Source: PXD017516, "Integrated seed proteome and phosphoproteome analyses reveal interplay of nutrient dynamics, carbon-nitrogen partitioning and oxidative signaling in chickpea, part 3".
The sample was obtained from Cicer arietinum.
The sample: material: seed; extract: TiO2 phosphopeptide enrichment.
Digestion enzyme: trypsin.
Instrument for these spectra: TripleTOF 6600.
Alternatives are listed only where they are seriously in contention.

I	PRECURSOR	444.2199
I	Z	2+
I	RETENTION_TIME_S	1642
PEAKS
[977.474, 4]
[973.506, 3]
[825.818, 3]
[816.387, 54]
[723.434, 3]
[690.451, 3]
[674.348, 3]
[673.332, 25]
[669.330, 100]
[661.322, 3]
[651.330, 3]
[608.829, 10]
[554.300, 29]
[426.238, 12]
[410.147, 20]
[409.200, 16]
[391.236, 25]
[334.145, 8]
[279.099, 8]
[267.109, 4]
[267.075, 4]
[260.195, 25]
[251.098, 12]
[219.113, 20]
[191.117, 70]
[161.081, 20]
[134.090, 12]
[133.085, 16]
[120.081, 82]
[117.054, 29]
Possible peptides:
1) AFDYMLK [99%]
Modifications: none | Molecular formula: C42H62N8O11S | Monoisotopic mass: 886.4259 Da | Matched intensity: 67% | Neutral mass: 886.425 Da | Stretches of unproven order: L6-K7
Annotation: 120.081: imm. F; 191.117: a2; 219.113: b2; 260.195: y2; 279.099: int DY; 334.145: b3; 391.236: y3; 554.300: y4; 651.330: y5-H2O; 669.330: y5; 816.387: y6